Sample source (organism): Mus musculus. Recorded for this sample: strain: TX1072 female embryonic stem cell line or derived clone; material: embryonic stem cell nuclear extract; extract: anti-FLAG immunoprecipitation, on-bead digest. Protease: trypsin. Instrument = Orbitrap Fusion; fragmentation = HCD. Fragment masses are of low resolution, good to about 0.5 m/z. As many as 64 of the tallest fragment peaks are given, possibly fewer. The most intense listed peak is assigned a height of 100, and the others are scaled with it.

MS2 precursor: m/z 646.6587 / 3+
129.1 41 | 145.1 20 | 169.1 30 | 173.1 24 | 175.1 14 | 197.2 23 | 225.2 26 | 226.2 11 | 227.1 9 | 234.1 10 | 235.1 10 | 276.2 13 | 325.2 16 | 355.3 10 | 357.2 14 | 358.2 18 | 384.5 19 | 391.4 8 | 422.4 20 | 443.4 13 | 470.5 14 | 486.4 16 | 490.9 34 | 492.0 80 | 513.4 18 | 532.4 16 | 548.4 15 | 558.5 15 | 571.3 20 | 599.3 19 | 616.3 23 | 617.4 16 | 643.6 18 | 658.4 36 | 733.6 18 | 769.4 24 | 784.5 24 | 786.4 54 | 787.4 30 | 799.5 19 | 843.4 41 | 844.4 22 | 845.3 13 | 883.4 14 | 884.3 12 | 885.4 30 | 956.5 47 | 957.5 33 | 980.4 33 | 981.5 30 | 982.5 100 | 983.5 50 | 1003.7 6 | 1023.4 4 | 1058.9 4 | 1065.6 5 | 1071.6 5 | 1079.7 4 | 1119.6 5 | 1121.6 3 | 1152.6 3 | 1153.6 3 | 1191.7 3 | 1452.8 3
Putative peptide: TAGQKPEMLPVQSSSYSK 0.99
Monoisotopic mass: 1936.9564 Da | Precursor error: -1.1 ppm | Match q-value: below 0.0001 | Protein's organism: Mus musculus | Measured neutral mass: 1936.954 Da | Order not shown by the fragments: T1-A2, G3-Q4, P6-M8, S14-Y16, S17-K18
Peak identities:
ion	m/z
y1-18	129.1
a2	145.1
b2	173.1
y2	234.1
b4	358.2
b8^2	422.4
y8^2	443.4
b5	486.4
y9^2	492.0
y10^2	548.4
y5	571.3
y6	658.4
y7-17	769.4
y7	786.4
y7 iso1	787.4
b8	843.4
b8 iso1	844.4
y16^2	883.4
y8	885.4
b9	956.5
b9 iso1	957.5
y9	982.5
y9 iso1	983.5
b11	1152.6
y13	1452.8